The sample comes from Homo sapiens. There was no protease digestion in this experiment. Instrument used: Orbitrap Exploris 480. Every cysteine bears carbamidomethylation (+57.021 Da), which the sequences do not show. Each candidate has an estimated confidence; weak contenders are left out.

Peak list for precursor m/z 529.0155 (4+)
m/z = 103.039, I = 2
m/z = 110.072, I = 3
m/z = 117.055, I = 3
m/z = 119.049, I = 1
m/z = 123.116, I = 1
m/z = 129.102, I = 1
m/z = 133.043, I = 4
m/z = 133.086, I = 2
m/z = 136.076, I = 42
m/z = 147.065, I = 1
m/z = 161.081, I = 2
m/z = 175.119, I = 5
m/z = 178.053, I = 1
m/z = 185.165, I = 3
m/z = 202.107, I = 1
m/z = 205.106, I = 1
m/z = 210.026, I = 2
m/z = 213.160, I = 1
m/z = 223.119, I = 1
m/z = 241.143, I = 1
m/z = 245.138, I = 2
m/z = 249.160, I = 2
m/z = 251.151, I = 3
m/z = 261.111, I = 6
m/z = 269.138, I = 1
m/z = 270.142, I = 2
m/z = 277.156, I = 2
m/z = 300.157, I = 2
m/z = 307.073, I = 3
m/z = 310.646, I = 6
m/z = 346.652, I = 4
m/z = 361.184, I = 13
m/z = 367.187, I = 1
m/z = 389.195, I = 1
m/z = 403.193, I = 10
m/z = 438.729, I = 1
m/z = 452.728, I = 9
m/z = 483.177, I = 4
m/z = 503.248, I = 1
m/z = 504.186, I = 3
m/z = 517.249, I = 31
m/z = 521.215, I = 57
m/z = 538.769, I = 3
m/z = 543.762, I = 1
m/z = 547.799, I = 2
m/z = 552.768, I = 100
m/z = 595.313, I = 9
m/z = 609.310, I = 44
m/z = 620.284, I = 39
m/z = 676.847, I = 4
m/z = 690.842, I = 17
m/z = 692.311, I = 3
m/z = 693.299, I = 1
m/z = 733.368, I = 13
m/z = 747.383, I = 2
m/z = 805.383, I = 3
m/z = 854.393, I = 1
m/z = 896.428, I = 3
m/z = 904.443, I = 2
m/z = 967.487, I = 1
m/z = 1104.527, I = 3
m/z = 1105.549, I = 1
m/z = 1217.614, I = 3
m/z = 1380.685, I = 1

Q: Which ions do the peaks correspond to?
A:
ion	m/z
y1 +R	175.119
y3 +GE	361.184
y4 +C	521.215
y4 2+	261.111
y5 +V	620.284
y5 2+	310.646
y6 +L	733.368
y6 2+	367.187
y7 +Y	896.428
b2 +HL	251.151
b6 2+	346.652
b7 +L	805.383
b7 2+	403.193
b8 +V	904.443
b8 2+	452.728
b9 2+ +E	517.249
b10 +A	1104.527
b10 2+	552.768
b11 +L	1217.614
b11 2+	609.310
b12 +Y	1380.685
b12 2+	690.842
b13 2+ +L	747.383
y4-NH3	504.186
b10-H2O 2+	543.762
int LV-CO	185.165
int LV	213.160
int LY-CO	249.160
int LY	277.156
int VEA	300.157
H immonium	110.072
C(cam) immonium	133.043
Y immonium	136.076

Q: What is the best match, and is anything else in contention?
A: HLCGSHLVEALYLVCGER
Confidence: confident, 99%

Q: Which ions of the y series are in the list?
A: y1, y3, y4, y5, y6 and y7.

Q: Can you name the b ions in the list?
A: b2, b6, b7, b8, b9, b10, b11, b12 and b13.

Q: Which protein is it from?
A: Insulin, isoform 2 (INS-IGF2, F8WCM5), residues 29 to 46 (not unique: other genes encoding it, 1).

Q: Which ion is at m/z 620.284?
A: mz=620.284; ion=y5; description=the last 5 residues (VCGER), charge 1+